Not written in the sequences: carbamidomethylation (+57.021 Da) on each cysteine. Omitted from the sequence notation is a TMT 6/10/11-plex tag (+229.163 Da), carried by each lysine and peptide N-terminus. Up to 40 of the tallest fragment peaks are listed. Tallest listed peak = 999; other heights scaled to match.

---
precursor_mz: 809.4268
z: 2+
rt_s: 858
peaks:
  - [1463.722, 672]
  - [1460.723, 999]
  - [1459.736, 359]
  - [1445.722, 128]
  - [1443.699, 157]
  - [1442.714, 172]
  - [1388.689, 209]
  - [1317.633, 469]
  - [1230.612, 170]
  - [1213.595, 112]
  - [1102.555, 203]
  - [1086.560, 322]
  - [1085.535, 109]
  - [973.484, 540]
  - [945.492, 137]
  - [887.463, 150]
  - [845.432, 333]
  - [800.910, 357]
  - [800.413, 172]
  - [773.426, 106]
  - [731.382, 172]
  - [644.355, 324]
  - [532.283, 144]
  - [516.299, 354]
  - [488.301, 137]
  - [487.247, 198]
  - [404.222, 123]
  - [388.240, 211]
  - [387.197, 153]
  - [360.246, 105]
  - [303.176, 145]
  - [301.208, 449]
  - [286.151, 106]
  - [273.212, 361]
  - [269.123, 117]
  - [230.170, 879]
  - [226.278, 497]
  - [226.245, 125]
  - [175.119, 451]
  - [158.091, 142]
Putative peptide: ASQQSNQIQTQR
Match confidence: secure
Not ruled out: nothing close
PTMs: only the fixed ones
Precursor mass error: -2.6 ppm
Matched intensity: 67%
Bonds covered: 11 of 11
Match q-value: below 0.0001
Protein's organism: Homo sapiens
Precursor neutral mass: 1616.839 Da
Fragment annotation: 158.09 y1-NH3, 175.12 y1, 230.17 cleaved tag, 273.21 a1, 286.15 y2-NH3, 301.21 b1, 303.18 y2, 360.25 a2, 387.20 y3-NH3, 388.24 b2, 404.22 y3, 488.30 a3, 516.30 b3, 532.28 y4, 644.36 b4, 731.38 b5, 773.43 y6, 800.41 parent-H2O²⁺, 800.91 parent-NH3²⁺, 845.43 b6, 887.46 y7, 945.49 a7, 973.48 b7, 1085.54 y9-NH3, 1086.56 b8, 1102.56 y9, 1213.60 y10-NH3, 1230.61 y10, 1317.63 y11

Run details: The sample originates from Homo sapiens. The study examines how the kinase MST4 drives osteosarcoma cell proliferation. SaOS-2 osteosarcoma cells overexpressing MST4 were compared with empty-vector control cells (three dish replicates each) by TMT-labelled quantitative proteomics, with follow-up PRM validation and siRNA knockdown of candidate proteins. Experimental condition: strain: SaOS-2; material: osteosarcoma cells; tmt mix: MST4 overexpression and empty vector control, three replicates each. The protein sample was treated with trypsin for digestion. Spectra from Orbitrap Fusion, fragmentation method HCD.